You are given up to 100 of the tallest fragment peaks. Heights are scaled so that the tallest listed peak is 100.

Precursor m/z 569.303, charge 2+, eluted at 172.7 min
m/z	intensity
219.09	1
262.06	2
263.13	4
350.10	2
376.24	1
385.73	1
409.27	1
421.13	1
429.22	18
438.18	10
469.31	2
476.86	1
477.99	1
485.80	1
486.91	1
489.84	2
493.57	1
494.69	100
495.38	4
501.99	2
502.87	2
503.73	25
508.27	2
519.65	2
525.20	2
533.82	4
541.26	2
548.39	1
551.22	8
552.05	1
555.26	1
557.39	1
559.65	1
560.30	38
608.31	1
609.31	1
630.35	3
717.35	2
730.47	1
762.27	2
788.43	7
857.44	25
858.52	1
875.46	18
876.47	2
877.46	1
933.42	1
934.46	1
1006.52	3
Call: (+229.16)-IDATSASML
Assignment confidence: 0.99
Modified residues: a TMT 6/10/11-plex tag on the N-terminus; From protein: Protein disulfide-isomerase A4 (Pdia4, P38659); Taxon: Rattus norvegicus; Residues the ladder does not order: I1-T4
Peak identities: 263.13 is y2, 350.10 is y3, 560.30 is prec-H2O 2+, 630.35 is b4, 717.35 is b5, 788.43 is b6, 857.44 is b7-H2O, 858.52 is b7-H2O M+1, 875.46 is b7, 876.47 is b7 M+1, 1006.52 is b8

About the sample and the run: Source organism: Rattus norvegicus. Experimental condition: strain: Han Wistar (RjHan:WI); time: 12 weeks on diet; diet: CDAA and CSAA animals mixed in one TMT plex. Digest: trypsin. Which instrument and fragmentation? Orbitrap Fusion Lumos and CID. MS2 resolution: low (0.5 m/z tolerance).